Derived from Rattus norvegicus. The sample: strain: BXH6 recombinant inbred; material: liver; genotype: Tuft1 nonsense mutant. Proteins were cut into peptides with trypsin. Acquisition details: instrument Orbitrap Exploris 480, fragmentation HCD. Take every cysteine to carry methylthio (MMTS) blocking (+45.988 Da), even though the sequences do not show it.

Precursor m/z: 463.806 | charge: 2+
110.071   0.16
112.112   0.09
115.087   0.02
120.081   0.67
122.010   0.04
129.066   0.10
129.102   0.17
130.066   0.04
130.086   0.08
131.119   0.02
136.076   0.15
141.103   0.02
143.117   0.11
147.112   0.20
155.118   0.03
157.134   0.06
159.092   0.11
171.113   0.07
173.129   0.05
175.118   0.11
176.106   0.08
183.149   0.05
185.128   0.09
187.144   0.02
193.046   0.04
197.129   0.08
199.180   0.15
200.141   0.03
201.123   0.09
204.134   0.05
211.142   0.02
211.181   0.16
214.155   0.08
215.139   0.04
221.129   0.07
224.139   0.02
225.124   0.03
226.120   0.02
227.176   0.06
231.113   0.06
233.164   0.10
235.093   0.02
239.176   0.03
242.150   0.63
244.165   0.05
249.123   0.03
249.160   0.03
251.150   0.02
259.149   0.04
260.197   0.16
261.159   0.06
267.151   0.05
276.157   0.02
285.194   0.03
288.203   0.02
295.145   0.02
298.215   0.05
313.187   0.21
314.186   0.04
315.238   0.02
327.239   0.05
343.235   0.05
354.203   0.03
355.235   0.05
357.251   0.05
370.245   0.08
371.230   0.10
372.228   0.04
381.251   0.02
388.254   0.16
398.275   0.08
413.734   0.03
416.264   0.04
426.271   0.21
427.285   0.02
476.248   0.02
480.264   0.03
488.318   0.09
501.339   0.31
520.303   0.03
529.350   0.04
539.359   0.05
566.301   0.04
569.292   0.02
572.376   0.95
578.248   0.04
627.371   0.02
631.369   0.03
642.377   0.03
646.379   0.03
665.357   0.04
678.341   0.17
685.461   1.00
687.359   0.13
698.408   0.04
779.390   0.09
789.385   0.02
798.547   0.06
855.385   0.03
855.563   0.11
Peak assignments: y1 (147.112) | y2 (260.197) | y3 (388.254) | y4 (501.339) | y5 (572.376) | y6 (685.461) | y6++ (343.235) | y7 (798.547) | y8 (855.563) | b2 (129.066) | b3 (242.150) | b4 (355.235) | b5 (426.271) | b6 (539.359) | y1-H2O (129.102) | y1-NH3 (130.086) | y3-H2O (370.245) | y3-NH3 (371.230) | b3-H2O (224.139) | a3 (214.155) | a4 (327.239) | a5 (398.275) | int. GI-CO (143.117) | int. LA-CO (157.134) | int. GI (171.113) | int. LA (185.128) | int. IL-CO (199.180) | int. IL (227.176) | int. ILA (298.215) | int. AIQ (313.187)
Assignment: AGILAIQLK
Posterior probability: 99%
Close rivals: none found
Monoisotopic mass: 925.5961 Da; Matched intensity: 57%; Bonds covered: 8 of 8; Protein's organism: Rattus norvegicus; Precursor neutral mass: 925.597 Da